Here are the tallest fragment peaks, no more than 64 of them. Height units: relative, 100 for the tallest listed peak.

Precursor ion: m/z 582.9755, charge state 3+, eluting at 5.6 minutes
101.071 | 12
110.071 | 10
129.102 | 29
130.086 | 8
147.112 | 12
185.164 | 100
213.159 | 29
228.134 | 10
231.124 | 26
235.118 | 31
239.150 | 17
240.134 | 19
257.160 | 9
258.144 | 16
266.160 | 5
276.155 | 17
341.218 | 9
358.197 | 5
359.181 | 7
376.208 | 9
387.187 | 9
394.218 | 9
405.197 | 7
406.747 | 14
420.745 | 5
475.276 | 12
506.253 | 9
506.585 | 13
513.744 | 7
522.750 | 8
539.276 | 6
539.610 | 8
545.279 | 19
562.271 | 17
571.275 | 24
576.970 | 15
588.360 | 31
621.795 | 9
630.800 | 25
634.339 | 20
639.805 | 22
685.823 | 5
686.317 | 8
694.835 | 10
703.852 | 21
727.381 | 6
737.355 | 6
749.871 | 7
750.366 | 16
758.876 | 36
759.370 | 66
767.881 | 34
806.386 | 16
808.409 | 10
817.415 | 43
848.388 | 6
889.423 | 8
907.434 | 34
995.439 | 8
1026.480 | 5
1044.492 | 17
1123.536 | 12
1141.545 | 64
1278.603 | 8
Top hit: IVQKHPHTGDTKEEK, 99%
Calculated mass: 1745.9060 Da; Precursor mass error: -0.8 ppm; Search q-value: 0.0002; From protein: Death-associated protein 1 (DAP, P51397); Residues: 26-40; Organism: Homo sapiens; Precursor neutral mass: 1745.905 Da; Order not fixed by the main ion series: G9-D10, T11-K12
Explained peaks: imm Q 101.071, imm H 110.071, y1-H2O 129.102, y1-NH3 130.086, y1 147.112, a2 185.164, b2 213.159, int(VQ) 228.134, int(HP) 235.118, int(QK) 257.160, y2-H2O 258.144, int(KH) 266.160, y2 276.155, b3 341.218, y3-H2O 387.187, int(QKH) 394.218, y3 405.197, b7^2 420.745, y9-H2O^2 513.744, y9^2 522.750, y14^3 545.279, y10-H2O^2 562.271, y10^2 571.275, p-H2O^3 576.970, b5-H2O 588.360, y11-H2O^2 630.800, y5 634.339, y11^2 639.805, y12^2 703.852, b13-H2O^2 727.381, y13-H2O^2 758.876, y13-NH3^2 759.370, y13^2 767.881, y7 806.386, y14-H2O^2 808.409, y14^2 817.415, y8-H2O 889.423, y8 907.434, y9-H2O 1026.480, y9 1044.492, y10-H2O 1123.536, y10 1141.545, y11 1278.603

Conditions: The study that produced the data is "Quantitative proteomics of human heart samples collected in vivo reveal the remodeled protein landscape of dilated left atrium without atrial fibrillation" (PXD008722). This sample is of Homo sapiens origin. Sample details: material: right atrium biopsy; clinical group: mitral valve regurgitation; fraction: 12. The peptides come from proteins digested with trypsin. The spectra come from Q Exactive, and fragmentation was by HCD.